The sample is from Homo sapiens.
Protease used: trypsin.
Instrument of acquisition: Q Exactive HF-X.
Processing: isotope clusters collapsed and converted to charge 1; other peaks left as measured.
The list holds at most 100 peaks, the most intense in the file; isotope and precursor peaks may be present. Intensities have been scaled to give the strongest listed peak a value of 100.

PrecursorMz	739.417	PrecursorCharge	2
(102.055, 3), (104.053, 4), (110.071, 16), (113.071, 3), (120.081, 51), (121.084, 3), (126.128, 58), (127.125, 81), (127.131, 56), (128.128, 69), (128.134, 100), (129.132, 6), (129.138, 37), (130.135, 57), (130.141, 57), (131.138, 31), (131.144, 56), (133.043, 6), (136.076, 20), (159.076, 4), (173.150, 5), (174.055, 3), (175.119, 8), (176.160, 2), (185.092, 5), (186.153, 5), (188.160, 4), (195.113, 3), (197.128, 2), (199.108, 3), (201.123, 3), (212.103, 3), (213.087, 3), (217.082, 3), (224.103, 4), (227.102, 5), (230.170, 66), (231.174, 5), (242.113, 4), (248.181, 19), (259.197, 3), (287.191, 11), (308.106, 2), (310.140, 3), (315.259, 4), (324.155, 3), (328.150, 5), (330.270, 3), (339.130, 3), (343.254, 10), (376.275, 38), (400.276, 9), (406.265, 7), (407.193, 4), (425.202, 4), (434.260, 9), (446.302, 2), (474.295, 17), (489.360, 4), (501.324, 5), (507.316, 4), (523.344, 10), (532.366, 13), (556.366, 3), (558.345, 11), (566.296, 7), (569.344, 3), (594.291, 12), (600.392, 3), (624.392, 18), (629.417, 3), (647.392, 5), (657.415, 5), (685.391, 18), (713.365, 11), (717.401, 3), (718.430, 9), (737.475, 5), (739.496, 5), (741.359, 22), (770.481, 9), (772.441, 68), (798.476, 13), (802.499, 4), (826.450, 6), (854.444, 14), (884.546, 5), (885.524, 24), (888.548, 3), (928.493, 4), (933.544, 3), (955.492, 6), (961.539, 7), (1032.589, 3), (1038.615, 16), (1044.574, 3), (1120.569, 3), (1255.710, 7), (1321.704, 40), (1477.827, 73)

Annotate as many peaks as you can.
120.081: imm F; 121.084: imm F iso1; 126.128: reporter ion; 127.125: reporter ion; 127.131: reporter ion; 128.128: reporter ion; 128.134: reporter ion; 129.132: reporter ion; 129.138: reporter ion; 130.135: reporter ion; 130.141: reporter ion; 131.138: reporter ion; 131.144: reporter ion; 133.043: imm C(cam); 230.170: cleaved tag; 231.174: cleaved tag iso1; 259.197: a1; 287.191: b1; 376.275: y1; 406.265: a2; 434.260: b2; 523.344: y2; 566.296: a3; 594.291: b3; 624.392: y3; 713.365: a4; 737.475: y4; 741.359: b4; 826.450: a5; 854.444: b5; 884.546: y5; 955.492: b6; 1044.574: y6; 1477.827: precursor

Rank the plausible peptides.
(tmt)-GFC(cam)FITFK(tmt)
Confidence in the match: 99%
Other possibilities: -

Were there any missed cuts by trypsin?
None present.

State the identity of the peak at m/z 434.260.
That peak, m/z 434.260, is b2: the first 2 residues (GF), charge 1+.

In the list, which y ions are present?
y1, y2, y3, y4, y5 and y6.

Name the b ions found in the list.
b1, b2, b3, b4, b5 and b6.